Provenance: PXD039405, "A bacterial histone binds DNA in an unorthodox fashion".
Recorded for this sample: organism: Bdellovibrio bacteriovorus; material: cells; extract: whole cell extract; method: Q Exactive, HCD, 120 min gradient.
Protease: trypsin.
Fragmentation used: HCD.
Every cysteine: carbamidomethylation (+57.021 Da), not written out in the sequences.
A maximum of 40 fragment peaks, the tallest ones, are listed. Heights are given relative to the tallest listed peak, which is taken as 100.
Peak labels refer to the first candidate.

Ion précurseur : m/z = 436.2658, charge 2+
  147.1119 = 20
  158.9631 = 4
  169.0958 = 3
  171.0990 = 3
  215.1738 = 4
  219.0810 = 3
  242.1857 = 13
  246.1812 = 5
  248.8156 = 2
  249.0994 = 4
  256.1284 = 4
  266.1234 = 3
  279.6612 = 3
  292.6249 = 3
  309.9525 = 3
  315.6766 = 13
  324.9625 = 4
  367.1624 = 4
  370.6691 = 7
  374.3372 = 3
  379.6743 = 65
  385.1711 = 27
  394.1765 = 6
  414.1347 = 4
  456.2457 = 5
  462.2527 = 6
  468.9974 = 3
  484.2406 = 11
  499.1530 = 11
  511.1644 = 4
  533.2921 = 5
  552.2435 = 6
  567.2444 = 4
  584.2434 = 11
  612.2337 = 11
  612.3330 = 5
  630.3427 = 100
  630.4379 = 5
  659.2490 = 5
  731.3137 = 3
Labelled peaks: y1 +K = 147.11, y2 +V = 246.18, y4 +SE = 462.25, y5 +A = 533.29, y6 +P = 630.34, y6^2 = 315.68, b2 +LK = 242.19, y6-H2O = 612.33, PA internal = 169.10, PAS internal = 256.13, PASE internal = 385.17, PASEV internal = 484.24
Rank 1: LKPASEVK, 99%
Chemical formula: C39H70N10O12
Theoretical neutral mass: 870.5175 Da
Bond coverage: 5 of 7
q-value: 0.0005
Protein: Putative disulphide-isomerase (Bd1341, Q6MNB8)
Protein positions: 109-116
Precursor neutral mass: 870.517 Da